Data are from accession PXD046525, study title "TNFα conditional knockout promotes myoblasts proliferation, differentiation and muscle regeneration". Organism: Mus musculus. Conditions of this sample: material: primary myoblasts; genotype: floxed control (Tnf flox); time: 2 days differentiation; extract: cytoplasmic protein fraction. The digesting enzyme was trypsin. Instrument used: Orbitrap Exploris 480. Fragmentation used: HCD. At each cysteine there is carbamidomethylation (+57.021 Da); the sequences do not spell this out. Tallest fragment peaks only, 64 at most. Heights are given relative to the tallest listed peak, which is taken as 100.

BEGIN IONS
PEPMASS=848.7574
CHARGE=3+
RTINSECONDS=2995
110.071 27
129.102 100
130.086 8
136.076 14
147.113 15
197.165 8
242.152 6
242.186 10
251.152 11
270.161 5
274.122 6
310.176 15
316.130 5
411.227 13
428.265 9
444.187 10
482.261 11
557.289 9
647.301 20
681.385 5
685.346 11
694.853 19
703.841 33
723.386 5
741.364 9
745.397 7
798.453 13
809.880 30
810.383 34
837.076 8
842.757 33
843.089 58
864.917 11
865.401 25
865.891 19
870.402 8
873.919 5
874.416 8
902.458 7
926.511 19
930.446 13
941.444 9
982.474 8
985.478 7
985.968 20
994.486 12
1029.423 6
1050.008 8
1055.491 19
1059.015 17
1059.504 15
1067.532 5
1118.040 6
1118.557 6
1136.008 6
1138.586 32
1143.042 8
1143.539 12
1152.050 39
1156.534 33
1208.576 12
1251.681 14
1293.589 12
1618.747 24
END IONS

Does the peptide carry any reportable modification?
No modification to report.

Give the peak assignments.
{"y1": 147.113, "y2": 310.176, "y3": 411.227, "y4": 482.261, "y6": 741.364, "y7": 870.402, "y8": 941.444, "y9": 1055.491, "y10": 1156.534, "y11": 1293.589, "y11^2+": 647.301, "y12^2+": 703.841, "y14": 1618.747, "y14^2+": 809.880, "y15^2+": 873.919, "y16^2+": 930.446, "y17^2+": 994.486, "y18^2+": 1059.015, "y19^2+": 1152.050, "y20^2+": 1208.576, "b2": 242.186, "b3": 428.265, "b6": 798.453, "b7": 926.511, "b9": 1138.586, "b10": 1251.681, "b12^2+": 745.397, "b15^2+": 902.458, "b16^2+": 982.474, "b18^2+": 1067.532, "b19^2+": 1118.040, "y1-18": 129.102, "y1-17": 130.086, "y15-18^2+": 864.917, "y15-17^2+": 865.401, "y17-18^2+": 985.478, "y17-17^2+": 985.968, "y18-18^2+": 1050.008, "y19-18^2+": 1143.042, "y19-17^2+": 1143.539, "precursor-18^3+": 842.757, "precursor-17^3+": 843.089, "internal QI": 242.152, "internal LH": 251.152, "internal WE": 316.130, "internal WEQ": 444.187, "H immonium": 110.071, "Y immonium": 136.076, "y14^2+ 13C": 810.383, "y15^2+ 13C": 874.416}

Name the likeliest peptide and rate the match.
KIWEQIQPDLHTNAECVATYK
Match probability: 99%
Alternatives: none found

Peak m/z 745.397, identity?
Identity of m/z 745.397: b12^2+ - the first 12 residues (KIWEQIQPDLHT), charge 2+.

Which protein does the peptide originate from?
Aminoacyl tRNA synthase complex-interacting multifunctional protein 1 (Aimp1, P31230), residues 267 to 287.

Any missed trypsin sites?
1 missed, following K1.